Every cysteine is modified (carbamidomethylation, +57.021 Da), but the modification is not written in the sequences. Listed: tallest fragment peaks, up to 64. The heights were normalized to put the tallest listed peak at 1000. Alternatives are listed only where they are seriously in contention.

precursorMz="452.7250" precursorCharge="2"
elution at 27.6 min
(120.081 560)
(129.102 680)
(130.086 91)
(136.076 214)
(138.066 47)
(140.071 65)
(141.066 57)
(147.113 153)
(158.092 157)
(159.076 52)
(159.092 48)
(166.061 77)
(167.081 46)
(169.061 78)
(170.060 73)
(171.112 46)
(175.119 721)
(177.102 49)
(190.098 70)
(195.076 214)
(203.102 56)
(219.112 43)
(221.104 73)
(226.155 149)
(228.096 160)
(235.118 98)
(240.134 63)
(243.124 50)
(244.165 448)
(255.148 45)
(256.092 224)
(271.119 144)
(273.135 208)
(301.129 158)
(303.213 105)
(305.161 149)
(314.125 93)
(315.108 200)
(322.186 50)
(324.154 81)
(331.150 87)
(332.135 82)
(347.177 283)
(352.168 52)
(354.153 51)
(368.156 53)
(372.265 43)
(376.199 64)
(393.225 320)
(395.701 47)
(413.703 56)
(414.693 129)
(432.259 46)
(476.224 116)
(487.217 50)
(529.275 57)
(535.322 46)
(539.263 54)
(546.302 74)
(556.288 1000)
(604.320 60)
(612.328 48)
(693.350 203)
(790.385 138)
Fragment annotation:
175.119 y1
322.186 y2
393.225 y3
556.288 y4
693.350 y5
347.177 y5^2
395.701 y6^2
158.092 y1-NH3
305.161 y2-NH3
376.199 y3-NH3
539.263 y4-NH3
195.076 b2-NH3
331.150 b3-H2O
332.135 b3-NH3
219.112 AF internal
235.118 PH internal
273.135 HY-CO internal
301.129 HY internal
120.081 imm F
136.076 imm Y
Proposed sequence: NPHYAFR
P(correct): 0.99
Calculated monoisotopic mass: 903.4351 Da | Error: +0.3 ppm | Explained intensity: 51% | Backbone bonds with an ion: 6 of 6 | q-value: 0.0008 | Taxon: Treponema denticola | Precursor neutral mass: 903.435 Da

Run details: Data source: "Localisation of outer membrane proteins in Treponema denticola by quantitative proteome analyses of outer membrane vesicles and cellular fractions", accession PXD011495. Sample source (organism): Treponema denticola ATCC 35405. The sample: strain: ATCC 35405. The proteins underwent trypsin digestion. Recorded on Q Exactive.